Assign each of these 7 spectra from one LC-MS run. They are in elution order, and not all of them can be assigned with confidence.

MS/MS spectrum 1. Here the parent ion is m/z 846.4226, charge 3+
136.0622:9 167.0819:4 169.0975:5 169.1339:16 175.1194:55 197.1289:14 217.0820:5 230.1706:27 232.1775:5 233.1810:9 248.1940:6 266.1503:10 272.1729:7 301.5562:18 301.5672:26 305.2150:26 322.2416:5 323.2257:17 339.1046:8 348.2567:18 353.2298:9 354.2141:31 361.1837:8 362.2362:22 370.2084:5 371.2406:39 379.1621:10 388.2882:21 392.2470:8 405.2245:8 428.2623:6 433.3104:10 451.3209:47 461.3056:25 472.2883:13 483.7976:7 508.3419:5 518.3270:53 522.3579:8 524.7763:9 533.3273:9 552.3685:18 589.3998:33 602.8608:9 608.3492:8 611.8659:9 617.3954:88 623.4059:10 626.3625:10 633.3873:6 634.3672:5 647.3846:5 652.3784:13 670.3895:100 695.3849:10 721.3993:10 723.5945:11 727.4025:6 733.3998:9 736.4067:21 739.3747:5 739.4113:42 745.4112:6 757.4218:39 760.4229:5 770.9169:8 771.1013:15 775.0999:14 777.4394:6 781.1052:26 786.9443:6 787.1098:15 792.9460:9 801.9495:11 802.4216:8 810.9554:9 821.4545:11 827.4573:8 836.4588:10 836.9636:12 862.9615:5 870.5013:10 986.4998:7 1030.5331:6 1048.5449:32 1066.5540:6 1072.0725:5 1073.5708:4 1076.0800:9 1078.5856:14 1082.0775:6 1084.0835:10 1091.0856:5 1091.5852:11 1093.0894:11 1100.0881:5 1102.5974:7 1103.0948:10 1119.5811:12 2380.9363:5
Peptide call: [TMTpro]-GVGVPSS[Phospho]PVRAPPDS[Phospho]PTTPVR (prob. 0.80) or [TMTpro]-GVGVPS[Phospho]SPVRAPPDS[Phospho]PTTPVR (prob. 0.20)
Precursor neutral mass: 2536.246 Da
Ions assigned under the best match: y6 = 670.3895, b4 = 617.3954, y1 = 175.1194, b3 = 518.3270, y7-H3PO4 = 739.4113, y3 = 371.2406, a4 = 589.3998, y10-H3PO4 = 1048.5449, y3-NH3 = 354.2141, intact tag = 305.2150, b2 = 461.3056, b1 = 362.2362, y14-H3PO4++ = 736.4067, internal VP-CO = 169.1339, internal VP = 197.1289, y4 = 472.2883, y6-H2O = 652.3784, y11-H3PO4 = 1119.5811, b14-H3PO4++ = 801.9495, b7-H3PO4 = 870.5013, a2 = 433.3104, internal APP = 266.1503, y10-H3PO4++ = 524.7763, y3-H2O = 353.2298, b10-H3PO4++ = 611.8659, b11-H3PO4++ = 647.3846, y7-H3PO4++ = 370.2084, internal AP = 169.0975

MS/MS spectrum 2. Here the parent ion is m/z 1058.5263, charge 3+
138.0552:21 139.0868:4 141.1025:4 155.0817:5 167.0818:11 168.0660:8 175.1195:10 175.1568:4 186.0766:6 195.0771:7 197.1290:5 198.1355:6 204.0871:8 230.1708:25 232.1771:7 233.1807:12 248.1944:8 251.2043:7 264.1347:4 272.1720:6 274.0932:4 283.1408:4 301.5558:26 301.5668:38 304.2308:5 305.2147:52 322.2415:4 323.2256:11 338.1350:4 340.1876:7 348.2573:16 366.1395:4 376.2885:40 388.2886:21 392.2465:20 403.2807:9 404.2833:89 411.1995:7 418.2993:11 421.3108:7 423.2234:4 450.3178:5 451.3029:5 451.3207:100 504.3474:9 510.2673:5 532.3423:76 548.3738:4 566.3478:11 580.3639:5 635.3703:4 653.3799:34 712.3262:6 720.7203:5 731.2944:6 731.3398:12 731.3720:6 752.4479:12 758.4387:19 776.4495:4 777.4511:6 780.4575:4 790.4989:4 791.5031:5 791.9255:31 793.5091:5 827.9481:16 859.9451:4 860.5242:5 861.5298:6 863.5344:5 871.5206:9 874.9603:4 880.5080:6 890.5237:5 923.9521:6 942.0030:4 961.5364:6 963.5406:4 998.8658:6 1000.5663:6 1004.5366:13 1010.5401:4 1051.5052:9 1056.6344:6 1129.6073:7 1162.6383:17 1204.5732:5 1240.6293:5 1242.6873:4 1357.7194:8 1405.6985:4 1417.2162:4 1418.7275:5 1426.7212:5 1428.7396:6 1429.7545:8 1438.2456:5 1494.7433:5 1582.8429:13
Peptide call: [TMTpro]-VQPEIEELDRS[Phospho]PSM[Oxidation]PGQQVSDK[TMTpro] (prob. 0.99)
Bond coverage: 14 of 21
Precursor neutral mass: 3172.557 Da
Ions assigned: y1 = 451.3207, b1 = 404.2833, b2 = 532.3423, intact tag = 305.2147, a1 = 376.2885, y3 = 653.3799, b11-H3PO4++ = 791.9255, b4 = 758.4387, y8 = 1162.6383, b11-H3PO4 = 1582.8429, y4 = 752.4479, y2 = 566.3478, b5 = 871.5206, a2 = 504.3474, y11-CH4SO = 1429.7545, b9 = 1357.7194, internal PGQQ = 411.1995, internal PEI = 340.1876, b7 = 1129.6073, b13-H2O++ = 923.9521, y5 = 880.5080, b6 = 1000.5663, internal PG = 155.0817, internal PGQQV = 510.2673, y3-H2O = 635.3703, y13-H3PO4++ = 859.9451, internal PGQ = 283.1408, b8 = 1242.6873

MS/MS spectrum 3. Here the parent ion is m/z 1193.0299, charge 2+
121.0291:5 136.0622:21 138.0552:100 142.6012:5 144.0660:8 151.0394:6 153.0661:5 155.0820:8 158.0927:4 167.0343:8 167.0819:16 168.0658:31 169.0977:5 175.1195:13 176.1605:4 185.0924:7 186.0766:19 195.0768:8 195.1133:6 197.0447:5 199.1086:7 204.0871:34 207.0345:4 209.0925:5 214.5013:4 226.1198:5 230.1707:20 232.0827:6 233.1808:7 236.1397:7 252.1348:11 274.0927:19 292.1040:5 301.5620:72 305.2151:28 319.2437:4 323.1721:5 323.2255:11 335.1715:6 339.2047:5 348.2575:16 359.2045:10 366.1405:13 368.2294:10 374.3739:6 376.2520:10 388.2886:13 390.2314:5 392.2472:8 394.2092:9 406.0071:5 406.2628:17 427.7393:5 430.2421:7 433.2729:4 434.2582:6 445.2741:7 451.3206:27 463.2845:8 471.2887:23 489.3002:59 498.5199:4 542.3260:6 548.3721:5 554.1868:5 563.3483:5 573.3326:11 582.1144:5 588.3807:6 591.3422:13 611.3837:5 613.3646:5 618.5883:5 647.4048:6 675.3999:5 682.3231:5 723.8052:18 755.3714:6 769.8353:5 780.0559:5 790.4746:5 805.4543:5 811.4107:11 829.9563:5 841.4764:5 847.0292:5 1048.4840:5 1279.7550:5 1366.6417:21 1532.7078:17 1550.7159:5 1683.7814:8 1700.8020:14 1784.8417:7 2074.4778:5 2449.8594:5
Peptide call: [TMTpro]-TT[Phospho]PAPS[Phospho]PGSANESFFAPSR (prob. 0.50) or [TMTpro]-TT[Phospho]PAPSPGS[Phospho]ANESFFAPSR (prob. 0.35)
Precursor neutral mass: 2384.045 Da
Ions assigned under the best match: b2-H3PO4 = 489.3002, intact tag = 305.2151, y13 = 1366.6417, y15-H3PO4 = 1532.7078, b1 = 406.2628, y17-H3PO4 = 1700.8020, y1 = 175.1195, y7 = 811.4107, y3 = 359.2045, y4 = 430.2421, b4 = 755.3714, y1-NH3 = 158.0927

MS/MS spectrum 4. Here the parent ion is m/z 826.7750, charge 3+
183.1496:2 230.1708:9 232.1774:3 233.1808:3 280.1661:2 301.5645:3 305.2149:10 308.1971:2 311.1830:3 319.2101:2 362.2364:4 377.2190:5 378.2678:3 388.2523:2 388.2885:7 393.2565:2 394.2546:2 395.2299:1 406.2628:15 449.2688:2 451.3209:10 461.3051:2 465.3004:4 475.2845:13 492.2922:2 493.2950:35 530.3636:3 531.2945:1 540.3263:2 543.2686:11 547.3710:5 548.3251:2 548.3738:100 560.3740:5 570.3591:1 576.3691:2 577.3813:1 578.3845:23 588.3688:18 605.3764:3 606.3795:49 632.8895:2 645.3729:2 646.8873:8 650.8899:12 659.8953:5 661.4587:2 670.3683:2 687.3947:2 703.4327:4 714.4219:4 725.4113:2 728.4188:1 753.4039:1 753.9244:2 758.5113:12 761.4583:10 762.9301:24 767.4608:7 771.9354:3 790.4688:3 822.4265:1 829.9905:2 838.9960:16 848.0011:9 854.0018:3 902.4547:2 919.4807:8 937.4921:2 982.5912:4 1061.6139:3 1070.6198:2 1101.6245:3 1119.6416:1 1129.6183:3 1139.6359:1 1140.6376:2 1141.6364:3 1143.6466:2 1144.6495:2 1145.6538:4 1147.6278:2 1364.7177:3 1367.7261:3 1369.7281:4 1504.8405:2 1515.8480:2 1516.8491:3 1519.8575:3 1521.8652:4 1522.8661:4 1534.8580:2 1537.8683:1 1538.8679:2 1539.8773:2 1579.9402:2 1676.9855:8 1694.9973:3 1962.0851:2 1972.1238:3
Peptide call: [TMTpro]-TSLPPIS[Phospho]PGRYS[Phospho]PIPK[TMTpro] (prob. 0.99)
Bond coverage: 8 of 15
Precursor neutral mass: 2477.303 Da
Ions assigned: y2 = 548.3738, b3 = 606.3795, b2 = 493.2950, a3 = 578.3845, b3-H2O = 588.3688, b1 = 406.2628, b2-H2O = 475.2845, y4 = 758.5113, y9-H3PO4++ = 650.8899, y1 = 451.3209, intact tag = 305.2149, b10-H3PO4++ = 646.8873, b7-H3PO4 = 982.5912, a2 = 465.3004, b4 = 703.4327, internal PGR = 311.1830, a1 = 378.2678, y2-H2O = 530.3636, y3 = 661.4587, internal LPP = 308.1971, b11-H3PO4++ = 728.4188, internal SLPP = 395.2299

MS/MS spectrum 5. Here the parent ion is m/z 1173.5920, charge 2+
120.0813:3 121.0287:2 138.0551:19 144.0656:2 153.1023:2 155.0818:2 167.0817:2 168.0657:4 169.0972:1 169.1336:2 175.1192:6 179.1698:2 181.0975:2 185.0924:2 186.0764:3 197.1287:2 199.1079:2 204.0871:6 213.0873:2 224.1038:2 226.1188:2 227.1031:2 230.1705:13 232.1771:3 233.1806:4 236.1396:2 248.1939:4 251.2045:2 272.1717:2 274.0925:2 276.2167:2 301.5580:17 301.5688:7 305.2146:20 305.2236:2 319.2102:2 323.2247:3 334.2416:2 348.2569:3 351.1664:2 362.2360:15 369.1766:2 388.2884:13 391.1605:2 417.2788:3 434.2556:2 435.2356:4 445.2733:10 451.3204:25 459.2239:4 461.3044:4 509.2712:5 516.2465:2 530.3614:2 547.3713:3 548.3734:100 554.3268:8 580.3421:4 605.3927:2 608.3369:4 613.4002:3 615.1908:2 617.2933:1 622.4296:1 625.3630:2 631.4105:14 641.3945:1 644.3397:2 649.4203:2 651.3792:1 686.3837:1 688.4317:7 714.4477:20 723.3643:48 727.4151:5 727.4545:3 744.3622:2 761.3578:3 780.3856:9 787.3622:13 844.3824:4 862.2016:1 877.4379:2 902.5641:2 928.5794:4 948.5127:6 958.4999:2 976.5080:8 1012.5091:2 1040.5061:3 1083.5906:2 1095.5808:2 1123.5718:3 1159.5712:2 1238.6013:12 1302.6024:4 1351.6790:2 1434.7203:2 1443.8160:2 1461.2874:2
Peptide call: [TMTpro]-GM[Oxidation]YDGPVFDLTTT[Phospho]PK[TMTpro] (prob. 0.40) or [TMTpro]-GM[Oxidation]YDGPVFDLT[Phospho]TTPK[TMTpro] (prob. 0.30) or [TMTpro]-GM[Oxidation]YDGPVFDLTT[Phospho]TPK[TMTpro] (prob. 0.15)
Precursor neutral mass: 2345.169 Da
Ions assigned under the best match: y2 = 548.3734, b4-CH4SO = 723.3643, y1 = 451.3204, intact tag = 305.2146, b1 = 362.2360, y3-H3PO4 = 631.4105, b4 = 787.3622, b9-CH4SO = 1238.6013, b2-CH4SO = 445.2733, b5-CH4SO = 780.3856, b7-CH4SO = 976.5080, b2 = 509.2712, b5 = 844.3824, b3-CH4SO = 608.3369, internal PVFD = 459.2239, b9 = 1302.6024, b8-CH4SO = 1123.5718, b7 = 1040.5061, imm(F) = 120.0813, b6-CH4SO = 877.4379, a3 = 644.3397, y2-H2O = 530.3614, internal DGPV = 369.1766, b10-CH4SO = 1351.6790, a1 = 334.2416, a7 = 1012.5091

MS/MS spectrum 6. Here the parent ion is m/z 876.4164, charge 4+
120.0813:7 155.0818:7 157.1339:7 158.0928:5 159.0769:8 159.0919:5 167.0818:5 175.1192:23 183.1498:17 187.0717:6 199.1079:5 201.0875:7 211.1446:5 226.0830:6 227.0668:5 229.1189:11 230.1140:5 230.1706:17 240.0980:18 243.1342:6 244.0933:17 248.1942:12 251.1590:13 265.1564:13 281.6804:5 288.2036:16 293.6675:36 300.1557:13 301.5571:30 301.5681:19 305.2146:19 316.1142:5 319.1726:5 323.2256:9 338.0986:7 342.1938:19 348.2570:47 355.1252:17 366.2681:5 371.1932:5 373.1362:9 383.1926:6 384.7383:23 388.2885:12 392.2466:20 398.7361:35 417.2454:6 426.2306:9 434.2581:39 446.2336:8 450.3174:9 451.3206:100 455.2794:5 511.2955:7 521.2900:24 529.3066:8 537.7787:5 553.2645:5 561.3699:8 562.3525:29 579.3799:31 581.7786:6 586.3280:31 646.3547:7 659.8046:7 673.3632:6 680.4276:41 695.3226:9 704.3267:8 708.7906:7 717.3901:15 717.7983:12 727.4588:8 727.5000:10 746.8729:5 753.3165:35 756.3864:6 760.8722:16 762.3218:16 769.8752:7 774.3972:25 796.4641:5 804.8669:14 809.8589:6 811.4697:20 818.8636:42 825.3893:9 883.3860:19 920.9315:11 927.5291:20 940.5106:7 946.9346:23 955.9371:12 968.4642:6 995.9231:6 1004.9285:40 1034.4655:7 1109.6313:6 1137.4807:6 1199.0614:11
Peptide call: [TMTpro]-SEPSS[Phospho]PDHGSSAIEQDLAALDAEMTQK[TMTpro] (prob. 0.60) or [TMTpro]-SEPS[Phospho]SPDHGSSAIEQDLAALDAEMTQK[TMTpro] (prob. 0.25)
Precursor neutral mass: 3501.636 Da
Ions assigned under the best match: y1 = 451.3206, b13++ = 818.8636, y3 = 680.4276, b16++ = 1004.9285, b12-H2O++ = 753.3165, y2 = 579.3799, y2-NH3 = 562.3525, b5-H3PO4 = 774.3972, b2 = 521.2900, y4 = 811.4697, b1 = 392.2466, b14++ = 883.3860, intact tag = 305.2146, internal EQD-H2O = 355.1252, b12++ = 762.3218, internal DLA = 300.1557, b11-H2O++ = 717.7983, b16-H3PO4++ = 955.9371, internal EQD = 373.1362, y2-H2O = 561.3699, b13-H3PO4++ = 769.8752, y5 = 940.5106, b13-H2O++ = 809.8589, b16-H2O++ = 995.9231, y2-NH3++ = 281.6804, internal IEQ = 371.1932, internal DAE = 316.1142

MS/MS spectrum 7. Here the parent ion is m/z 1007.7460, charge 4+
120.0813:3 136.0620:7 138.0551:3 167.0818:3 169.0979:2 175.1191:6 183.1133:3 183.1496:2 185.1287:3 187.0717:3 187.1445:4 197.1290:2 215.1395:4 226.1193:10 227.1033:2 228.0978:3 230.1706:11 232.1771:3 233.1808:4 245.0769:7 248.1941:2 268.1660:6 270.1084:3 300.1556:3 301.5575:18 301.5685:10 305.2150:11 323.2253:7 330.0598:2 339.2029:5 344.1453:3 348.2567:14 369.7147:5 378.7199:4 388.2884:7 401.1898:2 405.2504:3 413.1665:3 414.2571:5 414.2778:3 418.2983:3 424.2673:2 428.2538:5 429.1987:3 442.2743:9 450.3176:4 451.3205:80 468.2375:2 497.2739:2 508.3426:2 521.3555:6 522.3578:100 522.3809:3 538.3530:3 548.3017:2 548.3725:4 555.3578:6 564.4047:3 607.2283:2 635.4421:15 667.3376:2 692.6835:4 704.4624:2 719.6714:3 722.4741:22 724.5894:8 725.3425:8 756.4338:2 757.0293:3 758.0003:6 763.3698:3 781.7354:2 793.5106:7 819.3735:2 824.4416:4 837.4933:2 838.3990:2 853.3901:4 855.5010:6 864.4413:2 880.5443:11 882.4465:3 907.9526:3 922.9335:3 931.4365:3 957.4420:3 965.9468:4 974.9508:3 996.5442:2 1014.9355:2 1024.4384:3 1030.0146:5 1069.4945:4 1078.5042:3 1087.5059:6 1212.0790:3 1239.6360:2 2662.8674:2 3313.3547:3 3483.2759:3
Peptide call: [TMTpro]-HLSNVSS[Phospho]TGSIDM[Oxidation]VDS[Phospho]PQLATLADEVSASLAK[TMTpro] (prob. 0.20) or [TMTpro]-HLSNVS[Phospho]STGSIDM[Oxidation]VDS[Phospho]PQLATLADEVSASLAK[TMTpro] (prob. 0.15) or [TMTpro]-HLSNVSSTGS[Phospho]IDM[Oxidation]VDS[Phospho]PQLATLADEVSASLAK[TMTpro] (prob. 0.10) or [TMTpro]-HLSNVSSTGSIDM[Oxidation]VDS[Phospho]PQLAT[Phospho]LADEVSASLAK[TMTpro] (prob. 0.10)
Precursor neutral mass: 4026.955 Da
Ions assigned under the best match: y2 = 522.3578, y1 = 451.3205, y4 = 722.4741, y3 = 635.4421, intact tag = 305.2150, y6 = 880.5443, internal PQ = 226.1193, b1 = 442.2743, internal DE = 245.0769, y5 = 793.5106, b2 = 555.3578, b5 = 855.5010, internal PQL = 339.2029, b5++ = 428.2538, b4-H2O++ = 369.7147, b4++ = 378.7199, internal TL-CO = 187.1445, internal TL = 215.1395, internal AD = 187.0717, a1 = 414.2778, internal LAD = 300.1556, internal LADE = 429.1987, internal LA = 185.1287, internal DEV = 344.1453, b4 = 756.4338, y4-H2O = 704.4624, internal TL-H2O = 197.1290, b5-H2O = 837.4933

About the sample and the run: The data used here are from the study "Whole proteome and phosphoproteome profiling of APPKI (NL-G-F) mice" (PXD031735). Taxonomy: Mus musculus. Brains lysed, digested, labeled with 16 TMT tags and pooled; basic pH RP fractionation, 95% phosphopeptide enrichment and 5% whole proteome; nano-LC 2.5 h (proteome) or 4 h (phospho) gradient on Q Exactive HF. The sample: material: brain. The proteins underwent trypsin digestion. The measurements used Q Exactive HF as the mass spectrometer and HCD for fragmentation.